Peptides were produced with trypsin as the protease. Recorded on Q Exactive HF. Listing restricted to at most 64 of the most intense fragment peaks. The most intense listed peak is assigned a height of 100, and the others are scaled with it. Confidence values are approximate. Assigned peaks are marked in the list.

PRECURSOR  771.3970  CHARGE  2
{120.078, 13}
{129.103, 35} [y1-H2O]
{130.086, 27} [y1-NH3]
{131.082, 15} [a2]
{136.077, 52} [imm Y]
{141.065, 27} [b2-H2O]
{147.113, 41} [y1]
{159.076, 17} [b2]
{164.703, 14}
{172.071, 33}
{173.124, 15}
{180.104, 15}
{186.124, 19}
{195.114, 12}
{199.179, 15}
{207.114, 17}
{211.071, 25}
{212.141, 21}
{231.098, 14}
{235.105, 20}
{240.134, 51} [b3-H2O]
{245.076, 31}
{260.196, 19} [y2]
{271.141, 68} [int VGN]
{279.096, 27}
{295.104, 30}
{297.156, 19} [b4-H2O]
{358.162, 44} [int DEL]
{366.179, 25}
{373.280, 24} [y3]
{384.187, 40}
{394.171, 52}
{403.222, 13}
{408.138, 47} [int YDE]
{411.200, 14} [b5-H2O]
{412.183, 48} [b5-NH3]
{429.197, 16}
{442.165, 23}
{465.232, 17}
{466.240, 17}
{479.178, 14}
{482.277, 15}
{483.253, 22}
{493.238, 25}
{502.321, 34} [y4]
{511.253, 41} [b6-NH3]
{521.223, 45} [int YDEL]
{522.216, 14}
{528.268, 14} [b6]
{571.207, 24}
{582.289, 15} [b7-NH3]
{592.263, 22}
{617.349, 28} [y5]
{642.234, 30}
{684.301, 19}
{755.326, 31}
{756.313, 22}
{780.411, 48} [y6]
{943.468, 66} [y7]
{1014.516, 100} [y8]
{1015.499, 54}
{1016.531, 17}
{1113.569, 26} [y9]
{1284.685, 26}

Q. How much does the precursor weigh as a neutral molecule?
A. By the relation M = (m/z − 1.00728) × 2, M is 1540.779 Da.

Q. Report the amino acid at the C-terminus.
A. K, lysine.

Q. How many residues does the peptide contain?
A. 14 residues in total.

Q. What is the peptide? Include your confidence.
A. GTVGNVAYYDELIK (99%)

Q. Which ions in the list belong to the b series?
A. b2 and b6.

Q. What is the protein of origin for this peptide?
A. Type I restriction-modification system, S subunit (SP_0887, A0A0H2UPP5, Streptococcus pneumoniae), residues 259 to 272; it is shared, with other genes numbering 1.

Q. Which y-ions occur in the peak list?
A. y1, y2, y3, y4, y5, y6, y7, y8 and y9.

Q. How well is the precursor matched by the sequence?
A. +1.4 ppm, based on a calculated m/z of 771.3959.